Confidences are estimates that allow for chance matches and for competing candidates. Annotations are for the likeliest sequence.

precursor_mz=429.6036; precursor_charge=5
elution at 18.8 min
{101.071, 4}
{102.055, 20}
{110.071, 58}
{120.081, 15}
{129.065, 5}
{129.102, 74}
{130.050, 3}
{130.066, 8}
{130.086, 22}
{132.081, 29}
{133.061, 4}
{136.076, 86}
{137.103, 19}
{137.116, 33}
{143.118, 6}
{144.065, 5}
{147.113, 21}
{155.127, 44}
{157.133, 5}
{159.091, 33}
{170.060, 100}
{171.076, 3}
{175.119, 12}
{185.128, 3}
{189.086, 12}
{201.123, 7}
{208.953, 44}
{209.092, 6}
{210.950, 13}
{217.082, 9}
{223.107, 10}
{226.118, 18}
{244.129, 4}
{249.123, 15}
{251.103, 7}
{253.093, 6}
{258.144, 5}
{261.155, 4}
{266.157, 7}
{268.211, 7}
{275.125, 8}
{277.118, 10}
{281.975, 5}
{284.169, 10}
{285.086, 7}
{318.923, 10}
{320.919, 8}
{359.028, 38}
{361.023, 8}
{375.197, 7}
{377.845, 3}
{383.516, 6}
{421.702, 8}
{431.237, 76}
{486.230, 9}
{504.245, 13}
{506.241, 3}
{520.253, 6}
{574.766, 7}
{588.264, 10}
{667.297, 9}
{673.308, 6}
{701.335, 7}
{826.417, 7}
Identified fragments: {"imm. Y": 136.076, "y_1-H2O": 129.102, "imm. H": 110.071, "imm. W": 159.091, "y_1-NH3": 130.086, "y_1": 147.113, "imm. E": 102.055, "y_4": 504.245, "y_5": 667.297, "y_4-H2O": 486.230, "y_9++": 574.766, "y_3": 375.197, "y_9+++": 383.516, "y_2": 261.155, "y_2-NH3": 244.129, "y_8++": 506.241}
Ranking: {"WDTNKVDHHTDKYENNK": "90%"}
Intensity explained: 35% | Backbone bonds with an ion: 7 of 16 | Protein match: Coagulation factor XIII A chain (F13A1, P00488) | Position in protein: 58-74 | Protein's organism: Homo sapiens | Neutral mass: 2142.982 Da | Order not shown by the fragments: W1-H8, T10-K12

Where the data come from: In terms of species, the sample is from Homo sapiens. The sample: material: breast tumour tissue (FFPE) spiked with super-SILAC mix. Digested with trypsin. Fragmentation: HCD.